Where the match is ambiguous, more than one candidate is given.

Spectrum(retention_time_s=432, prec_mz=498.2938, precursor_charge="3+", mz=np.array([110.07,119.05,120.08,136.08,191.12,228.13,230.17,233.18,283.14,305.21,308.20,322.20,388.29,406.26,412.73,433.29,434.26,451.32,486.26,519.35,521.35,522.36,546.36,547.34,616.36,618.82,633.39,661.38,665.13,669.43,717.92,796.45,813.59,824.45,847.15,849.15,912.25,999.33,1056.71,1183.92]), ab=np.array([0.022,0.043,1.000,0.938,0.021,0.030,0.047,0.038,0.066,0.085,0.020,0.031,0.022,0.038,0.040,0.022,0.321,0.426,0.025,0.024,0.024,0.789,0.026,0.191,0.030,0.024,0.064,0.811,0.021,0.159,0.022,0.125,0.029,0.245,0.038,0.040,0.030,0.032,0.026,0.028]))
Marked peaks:
- imm F, 120.08
- imm Y, 136.08
- LN internal, 228.13
- intact tag, 305.21
- a1, 406.26
- b1, 434.26
- y1, 451.32
- a2, 519.35
- y2, 522.36
- b2, 547.34
- a3, 633.39
- b3, 661.38
- y3, 669.43
- a4, 796.45
- b4, 824.45
Top hit: (tmtpro)-ELNYFAK(tmtpro) - near certain, 99%
Precursor error: +0.9 ppm
Matched intensity: 87%
Bond coverage: 6 of 6
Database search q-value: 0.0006
Organism: Homo sapiens
Neutral mass: 1491.860 Da

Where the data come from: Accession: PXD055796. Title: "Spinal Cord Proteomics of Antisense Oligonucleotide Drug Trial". Sampled organism(s): Homo sapiens. Sample details: run type: fraction series; material: spinal cord tissue; extract: high-pH reversed-phase peptide fraction; fraction: 05. The protease here was trypsin. Run on Orbitrap Astral, fragmented with HCD.